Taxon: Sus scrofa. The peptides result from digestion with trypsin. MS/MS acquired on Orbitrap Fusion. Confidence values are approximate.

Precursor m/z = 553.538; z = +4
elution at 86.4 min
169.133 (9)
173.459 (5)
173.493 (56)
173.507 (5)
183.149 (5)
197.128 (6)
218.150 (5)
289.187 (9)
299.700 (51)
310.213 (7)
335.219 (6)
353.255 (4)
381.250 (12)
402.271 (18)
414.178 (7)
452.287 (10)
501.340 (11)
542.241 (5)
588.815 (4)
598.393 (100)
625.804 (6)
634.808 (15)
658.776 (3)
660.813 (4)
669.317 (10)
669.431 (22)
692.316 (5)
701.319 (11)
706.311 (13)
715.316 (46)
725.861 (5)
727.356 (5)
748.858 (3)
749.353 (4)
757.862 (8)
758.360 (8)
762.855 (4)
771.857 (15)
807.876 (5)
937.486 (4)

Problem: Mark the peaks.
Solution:
- 169.133: PV-CO internal
- 197.128: PV internal
- 218.150: y2
- 289.187: y3
- 299.700: y6++
- 310.213: PVL internal
- 335.219: y7++
- 381.250: PIGL internal
- 402.271: y4
- 414.178: b3
- 452.287: PVLAA internal
- 501.340: y5
- 542.241: b5
- 598.393: y6
- 625.804: b12-H2O++
- 634.808: b12++
- 669.431: y7
- 706.311: b13-H2O++
- 715.316: b13++
- 727.356: b7
- 762.855: b14-H2O++
- 771.857: b14++
- 937.486: b9

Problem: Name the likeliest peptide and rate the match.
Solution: EFHGAGKPIGLC[Carboxymethyl]C[Carboxymethyl]IAPVLAAK 99%

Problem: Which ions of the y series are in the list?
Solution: y2, y3, y4, y5, y6 and y7.

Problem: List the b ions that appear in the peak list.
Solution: b3, b5, b7, b9, b12, b13 and b14.